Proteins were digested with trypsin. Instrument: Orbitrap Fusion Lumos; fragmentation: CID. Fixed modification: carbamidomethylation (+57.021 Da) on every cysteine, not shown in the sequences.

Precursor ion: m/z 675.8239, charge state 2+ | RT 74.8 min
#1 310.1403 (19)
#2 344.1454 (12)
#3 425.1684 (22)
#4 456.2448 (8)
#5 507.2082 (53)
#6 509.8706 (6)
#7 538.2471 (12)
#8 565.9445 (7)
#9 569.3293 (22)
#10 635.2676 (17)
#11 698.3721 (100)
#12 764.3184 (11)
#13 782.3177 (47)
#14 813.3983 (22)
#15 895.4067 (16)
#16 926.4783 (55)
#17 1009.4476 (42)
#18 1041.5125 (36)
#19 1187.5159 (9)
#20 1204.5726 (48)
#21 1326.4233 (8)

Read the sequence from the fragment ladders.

The precursor m/z of 675.8239 at charge 2+ translates to a neutral mass of 1349.633 Da.

y series, read from the C-terminus, starting from water plus a proton (19.018):
y2 310.1403: +291.1225 = a gap consistent with Q + Y
y3 425.1684: +115.0281 = D
y4 538.2471: +113.0787 = L/I
y6 782.3177: +244.0706 = a gap consistent with D + E, or M(+15.99) + P
y7 895.4067: +113.0890 = L/I
y8 1009.4476: +114.0409 = N
Interval from the last y ion to the full peptide (MH+): 341.19 = a gap, not read here

b fragments, read from the N-terminus, starting with one proton (1.007):
b? 456.2448: +455.2375 = a gap, not read here
b? 569.3293: +113.0845 = L/I
b? 698.3721: +129.0428 = E
b? 813.3983: +115.0262 = D
b? 926.4783: +113.0800 = L/I
b? 1041.5125: +115.0342 = D
b? 1204.5726: +163.0601 = Y
Gap between the last b ion and the whole peptide (MH+, less water): 128.06 = Q

Together the steps give [341.19]NLEDLDYQ, with each open stretch written as its mass. Each L may be isoleucine.

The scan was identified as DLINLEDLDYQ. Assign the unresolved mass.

- DLI: calculated 341.195, observed 341.19
Its calculated mass is 1349.635 Da, and the precursor gives 1349.633.

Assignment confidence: 0.99
Interpreted peaks: y2 = 310.1403, y3 = 425.1684, y4 = 538.2471, y6 = 782.3177, y7 = 895.4067, y8 = 1009.4476, b4 = 456.2448, b5 = 569.3293, b6 = 698.3721, b7 = 813.3983, b8 = 926.4783, b9 = 1041.5125, b10 = 1204.5726, y5-18 = 635.2676, y6-18 = 764.3184, internal DLD = 344.1454, internal DLDY = 507.2082